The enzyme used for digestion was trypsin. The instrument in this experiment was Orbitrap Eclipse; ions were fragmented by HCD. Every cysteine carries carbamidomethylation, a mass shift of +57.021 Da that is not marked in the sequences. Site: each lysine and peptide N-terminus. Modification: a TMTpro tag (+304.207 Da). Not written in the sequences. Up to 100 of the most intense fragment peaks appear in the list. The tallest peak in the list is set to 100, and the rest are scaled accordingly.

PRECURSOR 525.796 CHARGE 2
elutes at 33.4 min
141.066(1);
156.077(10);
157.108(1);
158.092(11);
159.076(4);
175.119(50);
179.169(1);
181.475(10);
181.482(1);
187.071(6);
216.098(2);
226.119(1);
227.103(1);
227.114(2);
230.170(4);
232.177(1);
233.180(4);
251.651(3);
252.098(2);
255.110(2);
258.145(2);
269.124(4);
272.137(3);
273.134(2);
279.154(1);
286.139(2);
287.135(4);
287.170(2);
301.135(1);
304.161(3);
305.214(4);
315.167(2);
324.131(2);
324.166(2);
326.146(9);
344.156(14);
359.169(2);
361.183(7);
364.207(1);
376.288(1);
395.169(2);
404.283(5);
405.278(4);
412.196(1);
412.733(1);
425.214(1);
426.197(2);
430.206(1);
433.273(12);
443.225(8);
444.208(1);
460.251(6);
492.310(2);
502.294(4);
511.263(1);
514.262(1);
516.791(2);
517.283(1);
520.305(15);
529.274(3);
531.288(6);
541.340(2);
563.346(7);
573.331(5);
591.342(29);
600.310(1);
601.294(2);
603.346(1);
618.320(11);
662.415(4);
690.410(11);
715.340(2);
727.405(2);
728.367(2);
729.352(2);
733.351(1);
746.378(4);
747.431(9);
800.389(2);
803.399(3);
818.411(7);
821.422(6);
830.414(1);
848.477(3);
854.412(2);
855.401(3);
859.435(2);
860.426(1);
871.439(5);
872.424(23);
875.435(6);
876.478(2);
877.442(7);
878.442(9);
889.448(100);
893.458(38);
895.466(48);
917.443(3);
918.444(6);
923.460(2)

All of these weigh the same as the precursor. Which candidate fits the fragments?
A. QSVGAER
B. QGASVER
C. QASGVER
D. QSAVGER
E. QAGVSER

D
How many b and y ions does each candidate match? 8 for A, 6 for B, 8 for C, 12 for D and 6 for E.

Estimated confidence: near certain, 99%
Annotated peaks: 157.108 [y1-H2O], 158.092 [y1-NH3], 175.119 [y1], 258.145 [int(SAV)], 286.139 [int(VGE)], 287.135 [y2-NH3], 304.161 [y2], 305.214 [intact tag], 315.167 [int(SAVG)], 344.156 [y3-NH3], 361.183 [y3], 405.278 [a1], 433.273 [b1], 443.225 [y4-NH3], 460.251 [y4], 492.310 [a2], 502.294 [b2-H2O], 514.262 [y5-NH3], 516.791 [prec-H2O 2+], 517.283 [prec-NH3 2+], 520.305 [b2], 531.288 [y5], 563.346 [a3], 573.331 [b3-H2O], 591.342 [b3], 600.310 [y6-H2O], 601.294 [y6-NH3], 618.320 [y6], 662.415 [a4], 690.410 [b4], 747.431 [b5], 848.477 [a6], 876.478 [b6]